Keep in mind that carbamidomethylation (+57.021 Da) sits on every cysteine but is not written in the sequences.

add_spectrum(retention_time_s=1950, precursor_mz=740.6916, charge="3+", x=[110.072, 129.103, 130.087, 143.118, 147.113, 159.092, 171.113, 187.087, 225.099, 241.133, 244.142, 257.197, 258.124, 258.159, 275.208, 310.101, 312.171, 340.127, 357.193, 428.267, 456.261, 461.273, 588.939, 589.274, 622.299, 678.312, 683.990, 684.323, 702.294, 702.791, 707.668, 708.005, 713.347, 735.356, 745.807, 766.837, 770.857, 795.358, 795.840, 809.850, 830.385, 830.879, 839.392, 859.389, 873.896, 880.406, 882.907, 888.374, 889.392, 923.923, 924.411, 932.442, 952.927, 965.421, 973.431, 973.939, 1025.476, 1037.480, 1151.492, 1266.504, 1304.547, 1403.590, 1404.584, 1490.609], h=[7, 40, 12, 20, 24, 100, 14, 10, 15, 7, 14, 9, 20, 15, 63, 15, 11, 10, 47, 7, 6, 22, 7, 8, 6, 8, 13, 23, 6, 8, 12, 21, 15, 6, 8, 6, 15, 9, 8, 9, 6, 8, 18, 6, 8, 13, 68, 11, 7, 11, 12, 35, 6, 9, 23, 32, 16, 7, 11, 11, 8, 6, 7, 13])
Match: VAWVSHDSTVCLADADKKM(+15.99)A
Reliability: highly likely, 90%
Calculated monoisotopic mass: 2219.0351 Da
Mass error: +8.0 ppm
Cleavages seen: 8 of 19
Source protein: Actin-related protein 2/3 complex subunit 1B (ARPC1B, O15143)
Residues: 217-236
Observed mass: 2219.053 Da
Interpreted peaks:
- Imm-H, 110.072
- a2, 143.118
- Imm-W, 159.092
- b2, 171.113
- SHD internal, 340.127
- b3, 357.193
- a4, 428.267
- b4, 456.261
- b12^2+, 678.312
- y18^3+, 683.990
- y18^3+ iso1, 684.323
- y19^3+, 707.668
- y19^3+ iso1, 708.005
- y13^2+, 713.347
- y14^2+, 770.857
- y15-H2O^2+, 830.385
- y15-NH3^2+, 830.879
- y15^2+, 839.392
- y16-H2O^2+, 873.896
- y16^2+, 882.907
- y17-NH3^2+, 923.923
- y17^2+, 932.442
- y18^2+, 1025.476

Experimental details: Sample from Homo sapiens. Fragmented using HCD.